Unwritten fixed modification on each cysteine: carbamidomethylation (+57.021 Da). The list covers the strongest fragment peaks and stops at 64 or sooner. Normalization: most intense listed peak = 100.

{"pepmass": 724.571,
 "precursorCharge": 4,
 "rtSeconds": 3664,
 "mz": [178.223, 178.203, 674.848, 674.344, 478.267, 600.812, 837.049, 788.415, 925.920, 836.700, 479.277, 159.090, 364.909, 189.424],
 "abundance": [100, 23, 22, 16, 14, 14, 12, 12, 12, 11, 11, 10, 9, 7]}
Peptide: WNSPAEEGSSDCEVFSK(+114.04)NHAAPFSK, 90%
Mods: a diglycine remnant of ubiquitin on K17
Share of listed intensity explained: 40%
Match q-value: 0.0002
Assigned peaks: y4 478.27 | y10++ 600.81 | y11++ 674.34 | y13++ 788.42 | y15++ 925.92 | y22+++ 836.70 | imm. W 159.09 | y11++ M+1 674.85

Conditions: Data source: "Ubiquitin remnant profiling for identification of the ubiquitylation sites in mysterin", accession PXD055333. Sample source (organism): Homo sapiens. The sample: strain: HEK293T; material: cells; genotype: mysterin RING finger and RZ finger mutant (H4014N/H4509A) overexpression; extract: K-ε-GG ubiquitin remnant peptide enrichment. Peptides were produced with trypsin as the protease. MS/MS on Orbitrap Fusion Lumos, fragmentation by HCD.